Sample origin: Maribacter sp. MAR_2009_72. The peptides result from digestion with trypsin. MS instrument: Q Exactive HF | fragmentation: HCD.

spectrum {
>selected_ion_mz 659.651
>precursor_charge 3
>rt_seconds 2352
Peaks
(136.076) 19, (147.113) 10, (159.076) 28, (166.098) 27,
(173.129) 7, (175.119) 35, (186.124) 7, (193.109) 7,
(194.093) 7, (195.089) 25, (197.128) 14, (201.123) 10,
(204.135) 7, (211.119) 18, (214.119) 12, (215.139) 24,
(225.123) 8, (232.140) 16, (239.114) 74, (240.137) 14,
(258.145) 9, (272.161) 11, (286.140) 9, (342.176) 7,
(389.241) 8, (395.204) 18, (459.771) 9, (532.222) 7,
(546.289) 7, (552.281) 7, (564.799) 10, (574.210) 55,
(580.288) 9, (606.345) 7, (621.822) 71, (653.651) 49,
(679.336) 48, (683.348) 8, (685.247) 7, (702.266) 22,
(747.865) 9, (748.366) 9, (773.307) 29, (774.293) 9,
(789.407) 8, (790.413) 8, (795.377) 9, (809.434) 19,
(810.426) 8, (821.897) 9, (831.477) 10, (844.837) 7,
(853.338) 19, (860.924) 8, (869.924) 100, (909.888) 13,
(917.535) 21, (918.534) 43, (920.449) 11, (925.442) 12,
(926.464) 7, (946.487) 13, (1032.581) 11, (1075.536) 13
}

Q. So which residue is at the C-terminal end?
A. Arginine, written R.

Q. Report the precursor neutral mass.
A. Using (m/z − 1.00728) × 3, the mass is 1975.931 Da.

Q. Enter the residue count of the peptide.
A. A total of 15 residues.

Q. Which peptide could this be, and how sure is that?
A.
1. HTPFHN[Deamidated]NYRPQFYVR 98%

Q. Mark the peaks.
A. imm(Y) = 136.076; y1 = 175.119; a2 = 211.119; b2 = 239.114; y8 2+ = 564.799; y13 3+ = 580.288; y9 2+ = 621.822; parent-H2O 3+ = 653.651; y10 2+ = 679.336; y11 2+ = 747.865; y11 2+ 13C = 748.366; y6 = 809.434; y13 2+ = 869.924; y14 2+ = 920.449